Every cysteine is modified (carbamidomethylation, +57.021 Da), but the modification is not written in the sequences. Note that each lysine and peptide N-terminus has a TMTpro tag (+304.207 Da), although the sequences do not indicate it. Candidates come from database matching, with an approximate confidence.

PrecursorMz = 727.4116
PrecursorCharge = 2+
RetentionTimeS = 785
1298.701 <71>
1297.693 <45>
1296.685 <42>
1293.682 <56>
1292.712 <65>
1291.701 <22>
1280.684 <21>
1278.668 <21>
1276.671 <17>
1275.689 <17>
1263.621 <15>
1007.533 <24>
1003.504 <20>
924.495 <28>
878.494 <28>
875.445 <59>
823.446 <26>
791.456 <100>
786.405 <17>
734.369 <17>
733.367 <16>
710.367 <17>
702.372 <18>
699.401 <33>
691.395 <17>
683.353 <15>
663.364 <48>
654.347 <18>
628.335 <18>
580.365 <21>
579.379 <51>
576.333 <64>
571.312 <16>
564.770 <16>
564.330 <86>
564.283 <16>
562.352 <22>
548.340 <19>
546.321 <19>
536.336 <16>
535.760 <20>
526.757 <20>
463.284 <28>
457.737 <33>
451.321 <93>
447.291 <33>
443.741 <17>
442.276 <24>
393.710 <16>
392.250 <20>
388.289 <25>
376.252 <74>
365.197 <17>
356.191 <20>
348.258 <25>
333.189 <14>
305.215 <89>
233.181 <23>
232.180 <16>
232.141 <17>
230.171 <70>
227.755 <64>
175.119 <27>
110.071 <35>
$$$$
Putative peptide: AAESPDQK, 0.99
Modified residues: only the fixed ones
Chemical formula: C50[13C]14H106N12[15N]4O21
Mass error: +1.2 ppm
Intensity explained: 36%
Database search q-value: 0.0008
Protein match: Monocarboxylate transporter 1 (SLC16A1, P53985)
Protein's organism: Homo sapiens
Neutral mass: 1452.809 Da
Residues whose order the peaks leave open: P5-D6
What each peak is: 451.32 y1 +K; 579.38 y2 +Q; 791.46 y4 +PD; 878.49 y5 +S; 1007.53 y6 +E; 376.25 b1 +A; 447.29 b2 +A; 576.33 b3 +E; 663.36 b4 +S; 875.45 b6 +PD; 1003.50 b7 +Q; 562.35 y2-NH3; 348.26 a1; 548.34 a3; 305.22 cleaved tag

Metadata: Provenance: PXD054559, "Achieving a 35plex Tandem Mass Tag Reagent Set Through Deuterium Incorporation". The sample was obtained from Homo sapiens. The peptides come from proteins digested with trypsin. Fragmentation used: HCD.